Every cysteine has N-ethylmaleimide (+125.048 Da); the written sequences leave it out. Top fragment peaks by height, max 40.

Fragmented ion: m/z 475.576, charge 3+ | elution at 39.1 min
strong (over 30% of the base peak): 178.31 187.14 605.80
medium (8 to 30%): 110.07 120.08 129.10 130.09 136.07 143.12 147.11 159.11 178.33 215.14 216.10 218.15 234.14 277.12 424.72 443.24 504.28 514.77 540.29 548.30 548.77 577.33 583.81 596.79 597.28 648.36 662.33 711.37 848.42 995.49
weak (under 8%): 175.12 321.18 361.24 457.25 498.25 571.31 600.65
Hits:
- TLNTFHYAGVSSK: 99%
PTMs: none; Monoisotopic mass: 1423.7096 Da; Intensity explained: 70%; Backbone bonds with an ion: 10 of 12; Precursor neutral mass: 1423.706 Da; Residues the ladder does not order: A8-V10
Labelled peaks: {"H immonium": 110.07, "F immonium": 120.08, "y1-H2O": 129.10, "y1-NH3": 130.09, "Y immonium": 136.07, "y1": 147.11, "a2": 187.14, "b2": 215.14, "internal NT": 216.10, "y2": 234.14, "y3": 321.18, "y8²⁺": 424.72, "y9²⁺": 498.25, "y6": 548.30, "y10²⁺": 548.77, "y11-H2O²⁺": 596.79, "y11-NH3²⁺": 597.28, "y11²⁺": 605.80, "y12²⁺": 662.33, "y7": 711.37, "y8": 848.42, "y9": 995.49}

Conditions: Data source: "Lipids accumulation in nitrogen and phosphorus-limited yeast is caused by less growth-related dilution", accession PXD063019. Species in the dataset: Yarrowia lipolytica and Rhodotorula toruloides. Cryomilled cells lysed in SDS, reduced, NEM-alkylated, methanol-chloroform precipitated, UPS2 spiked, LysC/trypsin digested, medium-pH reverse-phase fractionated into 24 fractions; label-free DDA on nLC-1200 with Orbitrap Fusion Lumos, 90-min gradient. The protease here was trypsin. Ions fragmented via HCD.